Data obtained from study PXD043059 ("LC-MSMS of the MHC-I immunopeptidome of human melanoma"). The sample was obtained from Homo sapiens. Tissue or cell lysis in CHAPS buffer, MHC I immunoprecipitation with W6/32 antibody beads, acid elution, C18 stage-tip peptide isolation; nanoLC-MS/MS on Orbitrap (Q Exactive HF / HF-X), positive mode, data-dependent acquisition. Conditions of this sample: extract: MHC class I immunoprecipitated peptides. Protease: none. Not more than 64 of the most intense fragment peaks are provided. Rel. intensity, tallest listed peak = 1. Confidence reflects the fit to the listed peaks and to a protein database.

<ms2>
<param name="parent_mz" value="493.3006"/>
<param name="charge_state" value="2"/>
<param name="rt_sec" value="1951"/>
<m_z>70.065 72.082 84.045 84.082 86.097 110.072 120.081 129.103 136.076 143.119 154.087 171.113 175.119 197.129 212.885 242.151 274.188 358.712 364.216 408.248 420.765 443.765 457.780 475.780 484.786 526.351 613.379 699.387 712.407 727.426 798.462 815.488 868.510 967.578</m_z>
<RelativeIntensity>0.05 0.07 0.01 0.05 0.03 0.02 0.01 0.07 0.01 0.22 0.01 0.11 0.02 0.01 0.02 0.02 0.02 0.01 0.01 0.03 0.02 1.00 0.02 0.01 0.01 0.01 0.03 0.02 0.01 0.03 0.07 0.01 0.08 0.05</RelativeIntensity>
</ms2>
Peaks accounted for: y2 +RV 274.19, y7 815.49, y7^2+ 408.25, y8^2+ +V 457.78, b2 +AV 171.11, b3 +A 242.15, b7 712.41, b8 +R 868.51, y4-17 526.35, y5-17 613.38, y6-17 727.43, y6-17^2+ 364.22, y7-17 798.46, a2 143.12, parent-17^2+ 484.79, imm. V 72.08, imm. L/I 86.10
Peptide: AVANSIRRV, probability 99%
Monoisotopic mass: 984.5829 Da
Precursor mass error: +3.8 ppm
Bonds covered: 5 of 8
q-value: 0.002
Protein match: DNA-directed RNA polymerase II subunit RPB3 (POLR2C, P19387)
Residues: 29-37
Precursor neutral mass: 984.587 Da
Order taken from the database: N4-R7